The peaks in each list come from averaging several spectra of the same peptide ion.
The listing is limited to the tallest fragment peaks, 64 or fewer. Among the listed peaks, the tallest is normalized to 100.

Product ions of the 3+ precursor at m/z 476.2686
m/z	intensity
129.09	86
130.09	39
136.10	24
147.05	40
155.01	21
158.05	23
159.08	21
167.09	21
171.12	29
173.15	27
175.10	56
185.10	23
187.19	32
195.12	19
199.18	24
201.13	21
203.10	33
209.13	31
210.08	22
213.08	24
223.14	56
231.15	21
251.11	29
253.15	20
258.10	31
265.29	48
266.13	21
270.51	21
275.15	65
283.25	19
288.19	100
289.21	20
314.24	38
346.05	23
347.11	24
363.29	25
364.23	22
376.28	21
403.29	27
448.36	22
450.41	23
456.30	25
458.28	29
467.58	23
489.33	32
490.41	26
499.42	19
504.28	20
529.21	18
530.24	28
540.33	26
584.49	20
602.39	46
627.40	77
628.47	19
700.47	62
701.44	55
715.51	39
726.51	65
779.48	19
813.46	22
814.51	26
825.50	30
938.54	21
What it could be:
* HHTILVVSHDLR	99%
Calculated mass: 1425.7841 Da
Stretches of unproven order: none
Fragment ions: [(175.10, "y1"), (288.19, "y2"), (403.29, "y3"), (540.33, "y4"), (627.40, "y5"), (726.51, "y6"), (825.50, "y7"), (938.54, "y8"), (275.15, "b2"), (376.28, "b3"), (489.33, "b4"), (602.39, "b5"), (628.47, "y5+i")]

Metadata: The sample was obtained from Zea mays. Note that fragmentation was by HCD. Fragment tolerance: 0.5 m/z.